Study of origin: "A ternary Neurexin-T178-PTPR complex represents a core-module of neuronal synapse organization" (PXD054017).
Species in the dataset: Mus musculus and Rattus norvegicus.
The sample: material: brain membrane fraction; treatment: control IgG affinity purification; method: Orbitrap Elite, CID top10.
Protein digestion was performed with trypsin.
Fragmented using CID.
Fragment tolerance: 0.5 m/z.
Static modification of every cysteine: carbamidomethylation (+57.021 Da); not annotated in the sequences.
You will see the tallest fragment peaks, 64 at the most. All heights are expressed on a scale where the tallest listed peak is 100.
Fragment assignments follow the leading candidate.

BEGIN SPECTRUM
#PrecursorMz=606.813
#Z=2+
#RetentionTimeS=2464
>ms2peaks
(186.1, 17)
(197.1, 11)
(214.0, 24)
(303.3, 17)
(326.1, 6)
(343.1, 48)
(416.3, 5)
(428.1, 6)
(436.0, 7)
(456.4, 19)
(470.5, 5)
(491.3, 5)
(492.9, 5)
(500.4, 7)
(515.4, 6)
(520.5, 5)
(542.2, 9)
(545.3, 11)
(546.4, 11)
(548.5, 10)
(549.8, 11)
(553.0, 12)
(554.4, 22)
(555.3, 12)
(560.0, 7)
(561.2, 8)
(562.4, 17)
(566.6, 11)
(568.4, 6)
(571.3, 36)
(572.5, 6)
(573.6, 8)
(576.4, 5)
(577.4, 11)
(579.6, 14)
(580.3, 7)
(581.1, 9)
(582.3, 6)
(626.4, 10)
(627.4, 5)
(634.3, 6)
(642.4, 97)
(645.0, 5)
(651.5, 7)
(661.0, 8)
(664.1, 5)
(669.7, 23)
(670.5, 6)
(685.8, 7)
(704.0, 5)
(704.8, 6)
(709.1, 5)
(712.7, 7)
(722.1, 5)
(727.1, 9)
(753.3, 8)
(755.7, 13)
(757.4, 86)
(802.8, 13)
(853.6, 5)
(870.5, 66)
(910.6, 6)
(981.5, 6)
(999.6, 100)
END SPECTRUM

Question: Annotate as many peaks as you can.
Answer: 303.3 y2 +QR, 416.3 y3 +I, 545.3 y4 +E, 642.4 y5 +P, 757.4 y6 +D, 870.5 y7 +I, 999.6 y8 +E, 500.4 y8 2+, 549.8 y9 2+ +V, 214.0 b2 +NV, 343.1 b3 +E, 456.4 b4 +I, 571.3 b5 +D, 910.6 b8 +PEI, 981.5 y8-H2O, 197.1 b2-NH3, 326.1 b3-NH3, 651.5 b6-NH3, 186.1 a2

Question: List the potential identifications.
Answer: NVEIDPEIQR 0.99